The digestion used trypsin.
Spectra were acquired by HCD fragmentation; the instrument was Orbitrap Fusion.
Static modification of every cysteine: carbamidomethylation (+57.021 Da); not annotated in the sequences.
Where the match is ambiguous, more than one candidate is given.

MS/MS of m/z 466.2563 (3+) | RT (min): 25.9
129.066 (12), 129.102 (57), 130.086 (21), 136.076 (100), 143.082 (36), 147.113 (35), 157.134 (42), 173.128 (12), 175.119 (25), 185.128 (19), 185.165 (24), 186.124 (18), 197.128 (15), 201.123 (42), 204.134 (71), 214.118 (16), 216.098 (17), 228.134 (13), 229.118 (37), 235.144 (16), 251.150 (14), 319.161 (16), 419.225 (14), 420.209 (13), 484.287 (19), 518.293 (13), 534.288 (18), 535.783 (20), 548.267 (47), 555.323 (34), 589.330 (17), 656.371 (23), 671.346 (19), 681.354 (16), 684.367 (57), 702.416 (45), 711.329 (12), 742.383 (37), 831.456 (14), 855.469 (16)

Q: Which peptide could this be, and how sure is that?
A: {"AAAINTIAHSTGAAK": "confident"}

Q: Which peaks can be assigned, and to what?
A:
m/z 129.102: y1-H2O
m/z 130.086: y1-NH3
m/z 143.082: b2
m/z 147.113: y1
m/z 186.124: a3
m/z 201.123: y2-NH3
m/z 214.118: b3
m/z 534.288: y6
m/z 535.783: y11^2
m/z 671.346: y7
m/z 742.383: y8
m/z 855.469: y9

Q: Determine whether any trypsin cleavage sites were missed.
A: The peptide contains none.

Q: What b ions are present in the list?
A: b2 and b3.